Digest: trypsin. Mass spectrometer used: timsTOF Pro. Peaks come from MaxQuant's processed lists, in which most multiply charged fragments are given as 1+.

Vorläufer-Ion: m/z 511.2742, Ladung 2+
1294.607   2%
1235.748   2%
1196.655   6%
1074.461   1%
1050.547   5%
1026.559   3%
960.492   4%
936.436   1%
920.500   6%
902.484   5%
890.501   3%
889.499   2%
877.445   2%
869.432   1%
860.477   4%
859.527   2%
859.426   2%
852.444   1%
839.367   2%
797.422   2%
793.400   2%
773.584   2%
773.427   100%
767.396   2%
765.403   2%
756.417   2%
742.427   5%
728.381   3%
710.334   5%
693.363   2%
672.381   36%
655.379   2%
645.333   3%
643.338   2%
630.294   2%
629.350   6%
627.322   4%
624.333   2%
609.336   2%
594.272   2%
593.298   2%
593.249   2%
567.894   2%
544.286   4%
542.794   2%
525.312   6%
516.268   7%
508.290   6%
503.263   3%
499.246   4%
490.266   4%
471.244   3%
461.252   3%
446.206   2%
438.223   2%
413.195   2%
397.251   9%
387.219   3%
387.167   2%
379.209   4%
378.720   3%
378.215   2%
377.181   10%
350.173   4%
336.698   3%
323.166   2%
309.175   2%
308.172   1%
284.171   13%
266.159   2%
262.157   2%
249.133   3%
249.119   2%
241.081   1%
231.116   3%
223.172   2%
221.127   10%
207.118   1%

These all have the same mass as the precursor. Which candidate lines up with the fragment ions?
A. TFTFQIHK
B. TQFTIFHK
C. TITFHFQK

Choose A, TFTFQIHK.

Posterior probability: 99%
Peak annotations:
m/z 284.171: y2
m/z 397.251: y3
m/z 525.312: y4
m/z 672.381: y5
m/z 336.698: y5^2
m/z 773.427: y6
m/z 387.219: y6^2
m/z 920.500: y7
m/z 249.119: b2
m/z 350.173: b3
m/z 438.223: b7^2
m/z 266.159: y2-18
m/z 508.290: y4-17
m/z 378.215: y6-18^2
m/z 902.484: y7-18
m/z 231.116: b2-18
m/z 221.127: a2
m/z 377.181: internal TFQ
m/z 379.209: internal QIH
m/z 490.266: internal TFQI